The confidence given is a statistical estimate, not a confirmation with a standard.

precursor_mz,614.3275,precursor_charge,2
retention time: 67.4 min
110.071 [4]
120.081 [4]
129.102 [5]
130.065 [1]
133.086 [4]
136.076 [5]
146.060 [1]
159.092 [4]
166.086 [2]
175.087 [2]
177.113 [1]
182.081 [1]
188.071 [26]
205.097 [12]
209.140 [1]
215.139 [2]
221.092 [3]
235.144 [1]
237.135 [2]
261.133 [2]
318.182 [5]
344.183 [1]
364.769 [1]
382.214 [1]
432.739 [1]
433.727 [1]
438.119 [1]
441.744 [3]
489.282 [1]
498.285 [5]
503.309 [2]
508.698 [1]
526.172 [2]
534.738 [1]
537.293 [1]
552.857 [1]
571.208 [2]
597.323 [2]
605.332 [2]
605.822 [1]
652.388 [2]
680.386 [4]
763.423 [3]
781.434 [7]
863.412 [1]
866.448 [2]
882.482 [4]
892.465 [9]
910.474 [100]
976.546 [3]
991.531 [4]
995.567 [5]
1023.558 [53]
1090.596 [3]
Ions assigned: 205.097 y1 | 318.182 y2 | 991.531 y8 | 1090.596 y9 | 237.135 b2 | 680.386 b6 | 781.434 b7 | 910.474 b8 | 1023.558 b9 | 537.293 y9-NH3++ | 763.423 b7-H2O | 382.214 b7-H2O++ | 892.465 b8-H2O | 209.140 a2 | 652.388 a6 | 882.482 a8 | 995.567 a9 | 605.822 precursor-NH3++ | 344.183 internal TEL | 110.071 Imm-H | 159.092 Imm-W
Peptide: HVRSTVTELW
Confidence in the match: near certain
Close rivals: none
Mods: none; Formula: C55H86N16O16; Share of listed intensity explained: 71%; Backbone bonds with an ion: 6 of 9; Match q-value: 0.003; Protein match: DnaJ homolog subfamily C member 10 (DNAJC10, Q8IXB1); Protein positions: 232-241; Organism: Homo sapiens; Neutral mass: 1226.640 Da

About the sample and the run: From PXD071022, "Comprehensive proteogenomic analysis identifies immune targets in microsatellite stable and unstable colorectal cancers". The analysed material came from Homo sapiens. Conditions of this sample: material: primary tumor tissue (colon); clinical group: colorectal adenocarcinoma; extract: HLA class I peptides (W6/32 immunoprecipitation). The peptides were not produced by a protease digestion step. Data were collected on Orbitrap Ascend.